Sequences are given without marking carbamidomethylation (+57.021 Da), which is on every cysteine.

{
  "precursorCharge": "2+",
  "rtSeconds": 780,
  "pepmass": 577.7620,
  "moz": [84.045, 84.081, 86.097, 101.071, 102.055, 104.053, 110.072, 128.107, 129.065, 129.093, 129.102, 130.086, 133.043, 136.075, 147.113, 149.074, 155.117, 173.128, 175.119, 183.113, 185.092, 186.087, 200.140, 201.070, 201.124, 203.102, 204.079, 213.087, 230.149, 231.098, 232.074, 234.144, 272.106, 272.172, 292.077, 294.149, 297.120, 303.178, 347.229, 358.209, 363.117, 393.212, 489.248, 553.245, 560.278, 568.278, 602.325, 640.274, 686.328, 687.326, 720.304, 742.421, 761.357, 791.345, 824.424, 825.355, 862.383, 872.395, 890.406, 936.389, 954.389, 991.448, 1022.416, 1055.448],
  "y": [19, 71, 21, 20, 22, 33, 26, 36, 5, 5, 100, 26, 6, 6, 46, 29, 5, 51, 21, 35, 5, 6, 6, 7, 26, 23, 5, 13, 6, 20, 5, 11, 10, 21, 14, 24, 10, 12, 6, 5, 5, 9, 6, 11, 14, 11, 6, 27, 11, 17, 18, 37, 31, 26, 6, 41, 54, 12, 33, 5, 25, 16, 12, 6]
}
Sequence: VTEGQSCVM[+15.9949]K (almost certain, 99%)
Mods: oxidation on M9
Chemical formula: C45H79N13O18S2
Theoretical neutral mass: 1153.5107 Da
Precursor mass error: -1.1 ppm
Share of listed intensity explained: 55%
Taxon: Mytilus edulis
Measured neutral mass: 1153.509 Da
Stretches of unproven order: G4-Q5
Fragment ions:
  84.045 Imm-E-H2O
  84.081 Imm-K-NH3
  101.071 Imm-Q
  102.055 Imm-E
  104.053 Imm-M
  129.102 y1-H2O
  130.086 y1-NH3
  133.043 Imm-C(cam)
  147.113 y1
  173.128 a2
  183.113 b2-H2O
  201.124 b2
  230.149 y2-CH4SO
  294.149 y2
  393.212 y3
  489.248 y4-CH4SO
  553.245 y4
  640.274 y5
  761.357 y7-CH4SO
  825.355 y7
  890.406 y8-CH4SO
  936.389 y8-H2O
  954.389 y8
  991.448 y9-CH4SO
  1055.448 y9

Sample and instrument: Species: Mytilus edulis. Sample details: material: digestive gland mitochondria; extract: phosphoprotein enrichment; treatment: hypoxia-reoxygenation (10 min anoxia, 15 min reoxygenation). Enzymatic digestion was performed using trypsin. Which instrument? Q Exactive.